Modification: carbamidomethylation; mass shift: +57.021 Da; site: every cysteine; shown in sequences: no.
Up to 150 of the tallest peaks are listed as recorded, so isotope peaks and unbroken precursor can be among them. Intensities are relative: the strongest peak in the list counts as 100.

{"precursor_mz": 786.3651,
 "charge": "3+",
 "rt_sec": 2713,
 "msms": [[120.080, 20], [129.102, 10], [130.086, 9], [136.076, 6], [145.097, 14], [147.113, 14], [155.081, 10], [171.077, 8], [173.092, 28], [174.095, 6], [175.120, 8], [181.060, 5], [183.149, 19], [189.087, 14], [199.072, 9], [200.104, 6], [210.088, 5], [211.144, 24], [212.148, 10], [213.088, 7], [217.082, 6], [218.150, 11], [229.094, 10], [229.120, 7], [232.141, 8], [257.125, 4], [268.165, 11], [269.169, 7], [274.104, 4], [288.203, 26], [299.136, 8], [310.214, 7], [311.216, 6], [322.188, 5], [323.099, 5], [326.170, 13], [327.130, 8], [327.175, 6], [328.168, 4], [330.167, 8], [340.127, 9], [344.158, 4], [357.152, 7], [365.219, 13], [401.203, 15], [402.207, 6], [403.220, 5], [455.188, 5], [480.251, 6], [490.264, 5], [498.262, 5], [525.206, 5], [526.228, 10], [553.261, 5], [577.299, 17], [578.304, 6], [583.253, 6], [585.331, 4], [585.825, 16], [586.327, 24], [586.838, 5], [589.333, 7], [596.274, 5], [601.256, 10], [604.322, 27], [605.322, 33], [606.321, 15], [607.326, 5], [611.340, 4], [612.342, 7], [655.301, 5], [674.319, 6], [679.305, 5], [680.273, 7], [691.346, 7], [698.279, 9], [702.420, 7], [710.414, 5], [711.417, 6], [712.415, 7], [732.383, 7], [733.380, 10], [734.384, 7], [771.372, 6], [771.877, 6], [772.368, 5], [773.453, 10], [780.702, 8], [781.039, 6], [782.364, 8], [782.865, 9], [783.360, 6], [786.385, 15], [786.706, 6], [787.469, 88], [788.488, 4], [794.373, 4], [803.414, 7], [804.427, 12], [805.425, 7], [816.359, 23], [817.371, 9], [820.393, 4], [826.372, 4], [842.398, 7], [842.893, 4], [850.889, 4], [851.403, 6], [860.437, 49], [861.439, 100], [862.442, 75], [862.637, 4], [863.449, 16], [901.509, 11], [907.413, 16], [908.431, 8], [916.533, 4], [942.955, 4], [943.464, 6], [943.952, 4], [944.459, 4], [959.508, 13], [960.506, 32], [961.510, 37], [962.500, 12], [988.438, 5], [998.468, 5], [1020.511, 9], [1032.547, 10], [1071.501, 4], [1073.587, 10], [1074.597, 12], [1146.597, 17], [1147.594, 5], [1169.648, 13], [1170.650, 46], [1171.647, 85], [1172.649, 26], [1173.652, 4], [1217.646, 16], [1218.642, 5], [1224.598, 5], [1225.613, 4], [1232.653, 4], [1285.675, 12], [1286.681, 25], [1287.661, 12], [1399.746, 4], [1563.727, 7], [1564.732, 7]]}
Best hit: none found
Measured neutral mass: 2356.073 Da

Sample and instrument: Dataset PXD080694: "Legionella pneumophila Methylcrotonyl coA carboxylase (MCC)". Species in the dataset: Legionella pneumophila subsp. pneumophila and Legionella pneumophila subsp. pneumophila str. Philadelphia 1. Sample details: strain: Philadelphia 1 (ATCC 33152); extract: StrepXT affinity purification, SDS-PAGE gel band. Digestion: trypsin. Measured on Orbitrap Exploris 240.